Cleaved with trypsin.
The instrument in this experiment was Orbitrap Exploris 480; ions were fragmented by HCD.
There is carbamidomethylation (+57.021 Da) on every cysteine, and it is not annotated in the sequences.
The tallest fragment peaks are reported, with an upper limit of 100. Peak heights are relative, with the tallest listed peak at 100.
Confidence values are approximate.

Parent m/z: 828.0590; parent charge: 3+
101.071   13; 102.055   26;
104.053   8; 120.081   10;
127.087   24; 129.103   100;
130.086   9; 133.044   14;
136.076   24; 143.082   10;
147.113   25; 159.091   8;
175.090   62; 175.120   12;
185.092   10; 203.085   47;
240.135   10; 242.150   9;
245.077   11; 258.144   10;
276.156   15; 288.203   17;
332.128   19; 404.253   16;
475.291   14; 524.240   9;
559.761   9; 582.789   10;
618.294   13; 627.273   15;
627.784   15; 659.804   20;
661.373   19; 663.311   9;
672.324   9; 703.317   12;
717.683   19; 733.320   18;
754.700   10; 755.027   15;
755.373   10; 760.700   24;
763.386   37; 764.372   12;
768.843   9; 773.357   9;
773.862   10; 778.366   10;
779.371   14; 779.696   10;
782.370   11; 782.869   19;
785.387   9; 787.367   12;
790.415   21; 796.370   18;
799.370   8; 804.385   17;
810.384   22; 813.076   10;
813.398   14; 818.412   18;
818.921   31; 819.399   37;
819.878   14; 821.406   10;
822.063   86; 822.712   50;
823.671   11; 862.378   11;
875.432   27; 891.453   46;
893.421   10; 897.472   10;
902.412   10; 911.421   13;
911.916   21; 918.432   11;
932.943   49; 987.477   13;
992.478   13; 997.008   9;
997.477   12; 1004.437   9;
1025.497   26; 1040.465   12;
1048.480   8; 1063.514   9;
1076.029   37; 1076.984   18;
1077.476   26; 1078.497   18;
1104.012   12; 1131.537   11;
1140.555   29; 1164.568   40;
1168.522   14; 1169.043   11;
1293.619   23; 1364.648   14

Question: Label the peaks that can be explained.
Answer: 147.113 -> y1+ +K, 276.156 -> y2+ +E, 404.253 -> y3+ +K, 475.291 -> y4+ +A, 661.373 -> y5+ +W, 790.415 -> y6+ +E, 891.453 -> y7+ +T, 1164.568 -> y9+ +SW, 582.789 -> y9++, 1293.619 -> y10+ +E, 1364.648 -> y11+ +A, 782.869 -> y13++ +EA, 875.432 -> y15++ +GK, 932.943 -> y16++ +D, 1025.497 -> y18++ +GK, 1076.029 -> y19++ +T, 717.683 -> y19+++, 1140.555 -> y20++ +E, 760.700 -> y20+++, 804.385 -> y21+++ +M, 203.085 -> b2+ +AM, 332.128 -> b3+ +E, 618.294 -> b6+ +TGK, 733.320 -> b7+ +D, 918.432 -> b9+ +GK, 524.240 -> b10++ +E, 559.761 -> b11++ +A, 659.804 -> b13++ +AE, 703.317 -> b14++ +S, 796.370 -> b15++ +W, 1004.437 -> b18++ +TEW, 1104.012 -> b20++ +AK, 1168.522 -> b21++ +E, 129.103 -> y1-H2O+, 130.086 -> y1-NH3+, 258.144 -> y2-H2O+, 773.862 -> y13-H2O++, 1131.537 -> y20-H2O++, 787.367 -> b15-H2O++, 902.412 -> b17-H2O++, 175.090 -> a2+, 822.063 -> parent-H2O+++, 143.082 -> AA internal, 102.055 -> E immonium, 104.053 -> M immonium, 159.091 -> W immonium

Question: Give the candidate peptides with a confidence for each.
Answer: AMETGKDGKEAAESWTEWAKEK - 99%